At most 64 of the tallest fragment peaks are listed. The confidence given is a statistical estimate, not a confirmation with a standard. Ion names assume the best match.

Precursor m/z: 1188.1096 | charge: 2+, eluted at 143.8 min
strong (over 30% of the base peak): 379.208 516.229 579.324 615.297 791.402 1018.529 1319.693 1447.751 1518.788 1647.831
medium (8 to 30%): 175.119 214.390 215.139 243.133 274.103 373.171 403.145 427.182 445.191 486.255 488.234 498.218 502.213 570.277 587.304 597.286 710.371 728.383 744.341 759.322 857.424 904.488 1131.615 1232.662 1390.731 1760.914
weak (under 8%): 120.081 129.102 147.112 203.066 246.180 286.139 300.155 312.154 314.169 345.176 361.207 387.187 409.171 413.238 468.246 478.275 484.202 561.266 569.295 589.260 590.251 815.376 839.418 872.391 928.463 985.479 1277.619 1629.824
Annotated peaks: 120.081 = imm. F | 175.119 = y1+ | 203.066 = internal SD | 215.139 = a2+ | 243.133 = b2+ | 274.103 = internal SDA | 286.139 = internal DAV | 312.154 = b3-H2O+ | 314.169 = internal IEA | 373.171 = internal SDAV | 379.208 = y3+ | 387.187 = internal ISDA | 413.238 = internal AVIE | 427.182 = b4-H2O+ | 445.191 = b4+ | 478.275 = y4+ | 488.234 = a5+ | 498.218 = b5-H2O+ | 516.229 = b5+ | 579.324 = y5+ | 587.304 = a6+ | 597.286 = b6-H2O+ | 615.297 = b6+ | 710.371 = b7-H2O+ | 728.383 = b7+ | 791.402 = y7+ | 839.418 = b8-H2O+ | 857.424 = b8+ | 904.488 = y8+ | 928.463 = b9+ | 985.479 = b10+ | 1018.529 = y9+ | 1131.615 = y10+ | 1232.662 = y11+ | 1319.693 = y12+ | 1390.731 = y13+ | 1447.751 = y14+ | 1518.788 = y15+ | 1629.824 = y16-H2O+ | 1647.831 = y16+ | 1760.914 = y17+
Best candidate: EISDAVIEAGASTINLPDTVGFR (prob. 99%)
PTMs: none; Calculated mass: 2374.2016 Da; Intensity explained: 83%; Bonds covered: 18 of 22; Residues the ladder does not order: E1-I2, S3-D4, P17-D18, G21-F22

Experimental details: Recorded for this sample: organism: microbial mat metagenome (Epsilon- and Gammaproteobacteria); material: filamentous microbial biofilm; setting: shallow-water marine gas vent, about 3 m depth; extract: total protein, Laemmli buffer and urea, in-gel trypsin digest; method: label-free nanoLC-MS/MS, C18, Q Exactive HF, data-dependent acquisition. Enzyme used for proteolysis: trypsin.